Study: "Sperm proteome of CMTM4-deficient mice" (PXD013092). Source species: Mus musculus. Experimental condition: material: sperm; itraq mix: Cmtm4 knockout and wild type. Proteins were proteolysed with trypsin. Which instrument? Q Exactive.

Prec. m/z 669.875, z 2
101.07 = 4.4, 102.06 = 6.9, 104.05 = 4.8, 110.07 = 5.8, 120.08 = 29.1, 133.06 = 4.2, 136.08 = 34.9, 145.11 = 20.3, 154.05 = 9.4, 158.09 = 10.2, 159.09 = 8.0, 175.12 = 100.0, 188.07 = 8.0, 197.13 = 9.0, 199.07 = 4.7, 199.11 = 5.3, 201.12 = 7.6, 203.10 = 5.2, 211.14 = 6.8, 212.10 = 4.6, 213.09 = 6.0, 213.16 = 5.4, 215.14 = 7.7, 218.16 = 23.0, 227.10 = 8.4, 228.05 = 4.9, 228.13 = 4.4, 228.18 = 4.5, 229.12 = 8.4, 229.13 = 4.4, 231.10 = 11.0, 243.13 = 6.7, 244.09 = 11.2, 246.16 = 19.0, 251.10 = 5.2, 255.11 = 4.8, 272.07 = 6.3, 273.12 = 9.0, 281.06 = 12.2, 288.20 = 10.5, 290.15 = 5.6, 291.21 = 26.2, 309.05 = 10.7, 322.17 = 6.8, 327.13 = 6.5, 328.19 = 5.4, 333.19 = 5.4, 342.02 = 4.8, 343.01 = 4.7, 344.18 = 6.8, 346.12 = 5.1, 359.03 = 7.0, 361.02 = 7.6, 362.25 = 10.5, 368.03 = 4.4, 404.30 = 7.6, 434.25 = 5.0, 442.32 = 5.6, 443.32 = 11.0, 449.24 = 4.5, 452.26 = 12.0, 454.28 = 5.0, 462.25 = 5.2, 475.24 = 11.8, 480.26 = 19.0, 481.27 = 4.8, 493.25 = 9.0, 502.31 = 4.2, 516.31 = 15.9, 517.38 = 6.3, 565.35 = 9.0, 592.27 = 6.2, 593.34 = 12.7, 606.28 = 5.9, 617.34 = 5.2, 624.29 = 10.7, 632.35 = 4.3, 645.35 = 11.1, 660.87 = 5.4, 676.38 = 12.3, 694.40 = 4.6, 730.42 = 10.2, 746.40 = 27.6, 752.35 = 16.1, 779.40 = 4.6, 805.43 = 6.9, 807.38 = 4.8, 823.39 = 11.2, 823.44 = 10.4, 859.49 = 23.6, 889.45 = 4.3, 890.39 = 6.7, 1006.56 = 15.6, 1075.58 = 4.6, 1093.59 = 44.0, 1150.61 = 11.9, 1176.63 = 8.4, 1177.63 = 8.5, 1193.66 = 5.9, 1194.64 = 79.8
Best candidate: (itraq4)-TSFLTELIDR
Match probability: 99%
Mods: an iTRAQ 4-plex tag on the N-terminus
Molecular formula: C57[13C]3H99N14[15N]O19
Calculated monoisotopic mass: 1337.7313 Da
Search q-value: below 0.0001
From protein: Serine/threonine-protein kinase 25 (Stk25, Q9Z2W1)
Protein positions: 277-286
Species: Mus musculus
Residues the ladder does not order: none
Peak labels: y1 (175.12), y9 (1093.59), immonium F (120.08), y6 (746.40), y7 (859.49), a1 (218.16), whole tag (145.11), b3 (480.26), b1 (246.16), y4 (516.31), y8 (1006.56), b4 (593.34), b5-H2O (676.38), a3 (452.26), y5 (645.35), b6 (823.44), y1-NH3 (158.09), y2-NH3 (273.12), a4 (565.35), immonium E (102.06), b6-H2O (805.43), LTE internal (344.18), y2 (290.15), parent-H2O++ (660.87), b2 (333.19), b3-H2O (462.25), b5 (694.40), y9-H2O (1075.58), SFLT internal (449.24)